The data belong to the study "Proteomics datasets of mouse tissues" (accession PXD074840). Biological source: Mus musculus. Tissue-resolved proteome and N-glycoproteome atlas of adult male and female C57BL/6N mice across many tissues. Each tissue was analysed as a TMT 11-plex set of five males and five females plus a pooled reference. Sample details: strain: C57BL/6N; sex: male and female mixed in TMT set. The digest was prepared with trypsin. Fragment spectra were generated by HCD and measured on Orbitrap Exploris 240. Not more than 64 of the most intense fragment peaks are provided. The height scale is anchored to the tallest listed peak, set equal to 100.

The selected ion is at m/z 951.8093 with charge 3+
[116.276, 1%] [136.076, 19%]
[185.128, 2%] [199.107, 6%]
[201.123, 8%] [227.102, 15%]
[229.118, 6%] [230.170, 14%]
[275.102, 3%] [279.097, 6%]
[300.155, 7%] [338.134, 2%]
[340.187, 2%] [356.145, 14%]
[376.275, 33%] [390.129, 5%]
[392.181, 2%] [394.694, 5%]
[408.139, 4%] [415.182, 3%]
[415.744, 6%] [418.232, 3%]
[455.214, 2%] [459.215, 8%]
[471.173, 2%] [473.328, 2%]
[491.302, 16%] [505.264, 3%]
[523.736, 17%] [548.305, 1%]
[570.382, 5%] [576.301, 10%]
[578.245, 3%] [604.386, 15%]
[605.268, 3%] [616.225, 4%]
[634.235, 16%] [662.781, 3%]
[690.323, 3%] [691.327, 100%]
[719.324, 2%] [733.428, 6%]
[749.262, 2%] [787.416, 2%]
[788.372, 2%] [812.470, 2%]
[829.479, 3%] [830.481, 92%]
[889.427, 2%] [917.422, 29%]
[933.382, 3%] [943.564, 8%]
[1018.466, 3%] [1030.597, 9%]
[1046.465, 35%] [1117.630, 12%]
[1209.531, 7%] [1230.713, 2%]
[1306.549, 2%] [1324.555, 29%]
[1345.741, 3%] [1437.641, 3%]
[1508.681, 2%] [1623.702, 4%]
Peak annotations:
136.076 imm Y
185.128 internal LA
199.107 internal PE-CO
201.123 internal LS
227.102 internal PE
229.118 internal DL
230.170 tag ion
279.097 internal YD
300.155 internal DLA
338.134 internal PEE-H2O
340.187 internal LPE
356.145 internal PEE
376.275 y1+
390.129 internal EYD-H2O
392.181 internal YDL
408.139 internal EYD
415.182 internal DLAD
415.744 y5++
418.232 b2+
455.214 internal PEID
471.173 internal DPEE
491.302 y2+
505.264 b3+
548.305 a4+
576.301 b4+
604.386 y3+
634.235 internal PEEYD
691.327 b5+
733.428 y4+
812.470 y5-H2O+
830.481 y5+
889.427 a7+
917.422 b7+
943.564 y6+
1018.466 a8+
1030.597 y7+
1046.465 b8+
1117.630 y8+
1209.531 b9+
1230.713 y9+
1306.549 b10-H2O+
1324.555 b10+
1345.741 y10+
1437.641 b11+
1508.681 b12+
1623.702 b13+
Peptide call: (tmt)-GMSADPEEYDLADLSSLPEIDK(tmt)
Assignment confidence: confident, 99%
Matched intensity: 89%; Bonds covered: 19 of 21; Species: Mus musculus